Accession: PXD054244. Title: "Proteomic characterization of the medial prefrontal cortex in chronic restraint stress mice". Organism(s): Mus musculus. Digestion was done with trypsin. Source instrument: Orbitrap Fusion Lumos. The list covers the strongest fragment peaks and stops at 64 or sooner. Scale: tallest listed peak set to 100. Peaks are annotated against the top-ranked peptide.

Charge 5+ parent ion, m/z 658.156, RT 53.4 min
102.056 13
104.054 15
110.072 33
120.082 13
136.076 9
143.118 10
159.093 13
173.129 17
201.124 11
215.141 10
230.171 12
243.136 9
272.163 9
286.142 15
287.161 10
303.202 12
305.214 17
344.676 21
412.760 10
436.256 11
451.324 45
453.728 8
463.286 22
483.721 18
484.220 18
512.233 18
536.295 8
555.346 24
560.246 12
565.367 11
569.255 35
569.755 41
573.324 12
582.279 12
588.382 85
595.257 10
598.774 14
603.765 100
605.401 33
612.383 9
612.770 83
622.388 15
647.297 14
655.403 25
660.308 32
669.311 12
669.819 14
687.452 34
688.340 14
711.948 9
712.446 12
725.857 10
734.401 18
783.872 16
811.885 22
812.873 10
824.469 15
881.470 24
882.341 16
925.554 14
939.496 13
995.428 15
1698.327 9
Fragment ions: 102.056 immonium E, 104.054 immonium M, 110.072 immonium H, 136.076 immonium Y, 173.129 internal-SL-CO, 201.124 internal-SL, 215.141 internal-IT, 243.136 internal-LE, 272.163 internal-SIA, 286.142 internal-LDG, 287.161 b2^2, 305.214 intact tag, 344.676 b3^2, 412.760 y4^2, 436.256 b1, 451.324 y1, 463.286 y5^2, 483.721 b5^2, 484.220 b5^2 M+1, 512.233 b6^2, 555.346 y7^2, 560.246 b7-H2O^2, 569.255 b7^2, 569.755 b7^2 M+1, 573.324 b2, 588.382 y2, 603.765 b8-H2O^2, 612.770 b8^2, 655.403 y9^2, 660.308 b9-H2O^2, 669.311 b9^2, 687.452 y3, 688.340 b3, 711.948 y10^2, 712.446 y10^2 M+1, 725.857 b10^2, 811.885 b12^2, 925.554 y5
Candidate: [TMTpro]-MHDYDGNSLLDGLELSIAITHVHK[TMTpro] (prob. 99%)
Mods: a TMTpro tag on the N-terminus and a TMTpro tag on K24; Chemical formula: C133[13C]14H234N34[15N]4O44S; Calculated monoisotopic mass: 3285.7313 Da; Backbone bonds with an ion: 18 of 23; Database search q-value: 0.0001